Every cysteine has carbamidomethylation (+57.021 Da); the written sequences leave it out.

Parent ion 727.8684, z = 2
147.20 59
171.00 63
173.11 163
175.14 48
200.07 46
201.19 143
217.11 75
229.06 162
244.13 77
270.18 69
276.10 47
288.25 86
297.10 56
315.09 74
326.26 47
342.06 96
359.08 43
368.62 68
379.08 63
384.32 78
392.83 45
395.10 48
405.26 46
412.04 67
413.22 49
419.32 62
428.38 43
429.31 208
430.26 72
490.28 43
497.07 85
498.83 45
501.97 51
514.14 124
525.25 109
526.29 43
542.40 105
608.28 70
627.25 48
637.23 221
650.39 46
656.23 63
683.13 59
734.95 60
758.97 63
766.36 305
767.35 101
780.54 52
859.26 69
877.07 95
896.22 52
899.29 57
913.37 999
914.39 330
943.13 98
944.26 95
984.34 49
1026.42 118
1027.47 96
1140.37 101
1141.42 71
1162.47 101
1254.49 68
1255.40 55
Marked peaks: {"a2": 173.11, "y1": 175.14, "b2": 201.19, "y2-H2O": 270.18, "y2": 288.25, "b3-H2O": 297.10, "b3": 315.09, "b4-NH3": 412.04, "b4": 429.31, "b4 isotope": 430.26, "a5 or y8++": 514.14, "b5-NH3": 525.25, "b5-NH3 isotope": 526.29, "b5": 542.40, "y5": 637.23, "y6": 766.36, "y6 isotope": 767.35, "y7": 913.37, "y7 isotope": 914.39, "y8": 1026.42, "y8 isotope": 1027.47, "y9": 1140.37, "y9 isotope": 1141.42, "y10": 1254.49, "y10 isotope": 1255.40}
Proposed sequence: SLNNIFEGYEIR
Certainty: 99%
Other possibilities: none in contention
Modifications: none | Elemental formula: C65H99N17O21 | Matched intensity: 60% | Source protein: SLH domain-containing protein (HMPREF0389_01571, D6GTY1) | Protein positions: 584-595 | Protein's organism: Filifactor alocis | Observed mass: 1453.722 Da

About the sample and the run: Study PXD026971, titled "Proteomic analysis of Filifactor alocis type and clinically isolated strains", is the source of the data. Material from Filifactor alocis was analysed. Recorded for this sample: material: cells; medium: fastidious anaerobe agar; time: 3 days; extract: tryptic digest (PreOmics iST). Proteins were digested with trypsin. Setup: Orbitrap Fusion, HCD. Fragment m/z values are accurate only to about 0.5.